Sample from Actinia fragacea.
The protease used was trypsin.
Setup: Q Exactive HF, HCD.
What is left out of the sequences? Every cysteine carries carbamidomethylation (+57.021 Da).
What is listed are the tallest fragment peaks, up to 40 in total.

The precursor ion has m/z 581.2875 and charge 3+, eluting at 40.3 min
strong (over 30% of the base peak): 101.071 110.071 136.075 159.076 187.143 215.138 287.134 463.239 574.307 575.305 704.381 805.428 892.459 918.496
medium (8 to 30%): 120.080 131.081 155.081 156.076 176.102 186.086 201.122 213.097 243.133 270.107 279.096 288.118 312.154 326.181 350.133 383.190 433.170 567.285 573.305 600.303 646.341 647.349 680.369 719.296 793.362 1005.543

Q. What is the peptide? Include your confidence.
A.
1. TGQYDATISTGAIHIGH (0.99)

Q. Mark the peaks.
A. 101.07 -> imm Q; 110.07 -> imm H; 131.08 -> a2; 136.08 -> imm Y; 156.08 -> y1; 159.08 -> b2; 186.09 -> internal GQ; 187.14 -> internal TI-28; 201.12 -> internal IS; 213.10 -> y2; 215.14 -> internal TI; 270.11 -> b3-17; 279.10 -> internal YD; 287.13 -> b3; 288.12 -> internal DAT; 326.18 -> y3; 350.13 -> internal YDA; 433.17 -> b4-17; 463.24 -> y4; 704.38 -> y7; 719.30 -> b7-18; 805.43 -> y8; 892.46 -> y9; 1005.54 -> y10

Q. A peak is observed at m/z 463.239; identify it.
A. Ion: y4. m/z: 463.239. Corresponds to the last 4 residues (HIGH), charge 1+.

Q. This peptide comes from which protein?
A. Methyltransferase-like protein 27 (LOC116301139, A0A6P8IHB2, Actinia tenebrosa), residues 128 to 144.

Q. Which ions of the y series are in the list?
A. y1, y2, y3, y4, y7, y8, y9 and y10.

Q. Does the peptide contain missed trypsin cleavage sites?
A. None were missed.